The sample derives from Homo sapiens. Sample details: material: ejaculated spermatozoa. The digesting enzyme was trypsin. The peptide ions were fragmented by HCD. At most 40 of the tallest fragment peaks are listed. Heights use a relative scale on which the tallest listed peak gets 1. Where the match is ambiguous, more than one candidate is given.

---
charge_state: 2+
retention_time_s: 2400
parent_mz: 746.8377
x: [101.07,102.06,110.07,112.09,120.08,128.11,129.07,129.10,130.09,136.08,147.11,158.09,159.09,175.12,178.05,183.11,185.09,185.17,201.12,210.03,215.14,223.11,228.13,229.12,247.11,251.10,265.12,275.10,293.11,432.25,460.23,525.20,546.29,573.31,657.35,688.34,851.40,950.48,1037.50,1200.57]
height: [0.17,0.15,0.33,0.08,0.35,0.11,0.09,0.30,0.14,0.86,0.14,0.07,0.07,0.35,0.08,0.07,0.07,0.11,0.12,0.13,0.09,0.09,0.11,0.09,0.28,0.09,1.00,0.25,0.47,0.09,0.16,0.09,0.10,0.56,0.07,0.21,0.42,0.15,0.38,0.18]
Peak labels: 175.12 is y1 +R; 460.23 is y4 +GNN; 573.31 is y5 +L; 688.34 is y6 +D; 851.40 is y7 +Y; 950.48 is y8 +V; 1037.50 is y9 +S; 1200.57 is y10 +Y; 293.11 is b2 +[Acetyl]-SY; 158.09 is y1-NH3; 275.10 is b2-H2O; 525.20 is b4-H2O; 102.06 is a1; 265.12 is a2; 201.12 is internal DL-CO; 223.11 is internal YS-CO; 229.12 is internal DL; 251.10 is internal YS; 112.09 is imm(R-NH3); 136.08 is imm(Y)
Match: [Acetyl]-SYYSVYDLGNNR, very strong
Modified residues: acetylation on the N-terminus
Error: -1.5 ppm
From protein: Gastricsin (PGC, P20142)
Protein positions: 370-381
Measured neutral mass: 1491.661 Da
Stretches of unproven order: S1-Y2, G9-N11